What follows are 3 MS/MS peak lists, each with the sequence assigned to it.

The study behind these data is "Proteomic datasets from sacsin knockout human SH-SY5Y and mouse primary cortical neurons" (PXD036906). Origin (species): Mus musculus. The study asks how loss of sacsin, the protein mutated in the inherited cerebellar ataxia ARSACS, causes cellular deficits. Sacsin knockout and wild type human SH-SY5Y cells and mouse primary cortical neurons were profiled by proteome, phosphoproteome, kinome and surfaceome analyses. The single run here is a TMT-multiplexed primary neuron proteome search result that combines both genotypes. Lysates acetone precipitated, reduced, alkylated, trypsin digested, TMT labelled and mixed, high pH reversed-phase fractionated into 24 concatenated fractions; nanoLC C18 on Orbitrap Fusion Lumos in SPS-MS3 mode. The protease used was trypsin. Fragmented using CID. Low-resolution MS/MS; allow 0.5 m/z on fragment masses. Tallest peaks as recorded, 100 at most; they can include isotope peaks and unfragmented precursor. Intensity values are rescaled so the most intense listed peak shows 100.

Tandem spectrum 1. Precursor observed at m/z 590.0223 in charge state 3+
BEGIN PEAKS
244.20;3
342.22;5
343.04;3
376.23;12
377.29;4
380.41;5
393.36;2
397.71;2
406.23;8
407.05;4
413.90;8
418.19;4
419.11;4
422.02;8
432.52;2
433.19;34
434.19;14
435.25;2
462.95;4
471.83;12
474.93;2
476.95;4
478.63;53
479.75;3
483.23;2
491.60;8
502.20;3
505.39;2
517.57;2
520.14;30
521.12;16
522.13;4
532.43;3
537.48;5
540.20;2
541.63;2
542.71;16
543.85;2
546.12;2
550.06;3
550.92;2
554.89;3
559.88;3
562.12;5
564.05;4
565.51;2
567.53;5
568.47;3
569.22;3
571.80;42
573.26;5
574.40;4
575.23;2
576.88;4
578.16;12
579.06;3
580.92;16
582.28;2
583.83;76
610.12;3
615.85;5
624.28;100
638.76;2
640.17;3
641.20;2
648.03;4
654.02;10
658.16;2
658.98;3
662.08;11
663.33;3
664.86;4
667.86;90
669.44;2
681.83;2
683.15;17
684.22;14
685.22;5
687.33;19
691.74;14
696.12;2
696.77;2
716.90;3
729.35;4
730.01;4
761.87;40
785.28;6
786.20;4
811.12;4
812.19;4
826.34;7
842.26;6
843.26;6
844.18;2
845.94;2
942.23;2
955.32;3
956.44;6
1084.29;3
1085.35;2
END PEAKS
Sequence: (+229.16)-ELTLVGLQYSGK(+229.16) isolated at M+2 0.99
PTMs: a TMT 6/10/11-plex tag on the N-terminus and a TMT 6/10/11-plex tag on K12
Backbone bonds with an ion: 7 of 11
Fragment assignments:
376.23: y1
377.29: y1 isotope
406.23: y5 2+
433.19: y2
478.63: b7 2+
520.14: y3
542.71: b8 2+
573.26: b3
624.28: b9 2+
667.86: b10 2+
683.15: y4
687.33: b11-H2O 2+ or b11-NH3 2+
785.28: b5
786.20: b5 isotope

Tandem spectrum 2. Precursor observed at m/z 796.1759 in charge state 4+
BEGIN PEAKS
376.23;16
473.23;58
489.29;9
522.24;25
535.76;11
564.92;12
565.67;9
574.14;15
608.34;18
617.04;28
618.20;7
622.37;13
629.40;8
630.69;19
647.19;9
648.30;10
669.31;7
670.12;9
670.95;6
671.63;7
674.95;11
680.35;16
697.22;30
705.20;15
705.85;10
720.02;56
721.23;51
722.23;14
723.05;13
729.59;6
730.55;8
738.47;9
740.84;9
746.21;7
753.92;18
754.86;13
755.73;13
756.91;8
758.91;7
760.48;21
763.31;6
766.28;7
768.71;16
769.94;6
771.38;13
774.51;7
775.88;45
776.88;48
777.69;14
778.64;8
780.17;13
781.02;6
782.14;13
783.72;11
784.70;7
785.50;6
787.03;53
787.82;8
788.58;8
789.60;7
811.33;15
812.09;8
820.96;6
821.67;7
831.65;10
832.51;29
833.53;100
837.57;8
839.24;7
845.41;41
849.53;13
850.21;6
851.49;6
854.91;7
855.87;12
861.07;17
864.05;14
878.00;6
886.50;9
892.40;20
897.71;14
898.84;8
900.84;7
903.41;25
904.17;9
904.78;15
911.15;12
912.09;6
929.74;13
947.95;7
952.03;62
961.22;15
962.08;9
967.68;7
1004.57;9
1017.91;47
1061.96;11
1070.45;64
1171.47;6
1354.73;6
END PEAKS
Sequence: (+229.16)-DNGTPPLQSQAAVIVTVLDENDNSPK(+229.16) isolated at M+1 0.90
PTMs: a TMT 6/10/11-plex tag on the N-terminus and a TMT 6/10/11-plex tag on K26
Backbone bonds with an ion: 8 of 25
From protein: Protocadherin 9 (Pcdh9, F8VPK8)
Species: Mus musculus
Fragment assignments:
376.23: y1
473.23: y2
680.35: y10 2+
697.22: b5-NH3
811.33: b6
861.07: b15 2+
903.41: y6
952.03: b17-H2O 2+
961.22: b17 2+
1017.91: b18 2+
1354.73: b24 2+

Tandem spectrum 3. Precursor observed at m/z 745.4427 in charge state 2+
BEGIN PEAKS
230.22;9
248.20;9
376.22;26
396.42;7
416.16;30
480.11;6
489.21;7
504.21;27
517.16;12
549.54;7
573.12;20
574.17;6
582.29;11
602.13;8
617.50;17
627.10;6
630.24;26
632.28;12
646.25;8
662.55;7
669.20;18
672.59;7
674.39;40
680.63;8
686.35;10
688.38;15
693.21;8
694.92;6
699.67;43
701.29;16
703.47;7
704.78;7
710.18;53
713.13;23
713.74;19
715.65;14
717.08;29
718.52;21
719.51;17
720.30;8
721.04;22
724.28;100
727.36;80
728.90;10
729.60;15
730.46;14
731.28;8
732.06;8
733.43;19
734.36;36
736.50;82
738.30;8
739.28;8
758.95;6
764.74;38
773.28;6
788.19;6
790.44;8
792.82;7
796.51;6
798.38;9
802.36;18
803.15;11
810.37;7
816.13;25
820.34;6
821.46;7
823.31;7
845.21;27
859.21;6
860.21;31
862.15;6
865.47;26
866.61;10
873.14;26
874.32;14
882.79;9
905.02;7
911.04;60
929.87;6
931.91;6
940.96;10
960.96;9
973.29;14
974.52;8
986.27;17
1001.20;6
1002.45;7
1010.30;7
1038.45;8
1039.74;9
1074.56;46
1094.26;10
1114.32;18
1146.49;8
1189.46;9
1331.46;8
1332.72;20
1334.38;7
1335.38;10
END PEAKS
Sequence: (+229.16)-ADTLWGIQK(+229.16) 0.99
PTMs: a TMT 6/10/11-plex tag on the N-terminus and a TMT 6/10/11-plex tag on K9
Precursor mass error: +0.2 ppm
Backbone bonds with an ion: 8 of 8
From protein: L-lactate dehydrogenase A chain (Ldha, P06151)
Species: Mus musculus
Fragment assignments:
376.22: y1
416.16: b2
489.21: a3
504.21: y2
517.16: b3
617.50: y3
630.24: b4
674.39: y4
736.50: p-H2O 2+
798.38: b5-H2O
860.21: y5
973.29: y6
986.27: b7
1074.56: y7
1114.32: b8
1189.46: y8